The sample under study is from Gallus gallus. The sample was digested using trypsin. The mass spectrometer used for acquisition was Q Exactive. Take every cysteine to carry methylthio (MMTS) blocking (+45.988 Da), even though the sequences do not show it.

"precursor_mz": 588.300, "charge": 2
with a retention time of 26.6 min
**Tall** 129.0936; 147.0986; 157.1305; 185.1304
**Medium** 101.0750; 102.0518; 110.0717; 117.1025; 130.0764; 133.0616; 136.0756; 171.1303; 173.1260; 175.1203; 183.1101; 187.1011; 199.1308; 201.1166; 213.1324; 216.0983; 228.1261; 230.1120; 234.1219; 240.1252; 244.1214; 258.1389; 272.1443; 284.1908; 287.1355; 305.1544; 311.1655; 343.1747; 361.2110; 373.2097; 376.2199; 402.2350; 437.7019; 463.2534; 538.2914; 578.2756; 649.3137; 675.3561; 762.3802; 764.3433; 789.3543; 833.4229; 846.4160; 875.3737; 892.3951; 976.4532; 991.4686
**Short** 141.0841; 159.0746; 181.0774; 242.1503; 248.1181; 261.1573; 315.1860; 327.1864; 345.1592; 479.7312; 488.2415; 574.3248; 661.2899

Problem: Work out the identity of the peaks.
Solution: 463.2534 -> y4; 578.2756 -> y5 +D; 649.3137 -> y6 +A; 764.3433 -> y7 +D; 892.3951 -> y8 +Q; 991.4686 -> y9 +V; 185.1304 -> b2 +AI; 875.3737 -> y8-NH3; 437.7019 -> y8-H2O^2; 157.1305 -> a2

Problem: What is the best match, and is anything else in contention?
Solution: AIVQDADTQSK
P(correct): 99%

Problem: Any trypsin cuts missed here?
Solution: No site was missed.

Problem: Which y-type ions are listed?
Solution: y4, y5, y6, y7, y8 and y9.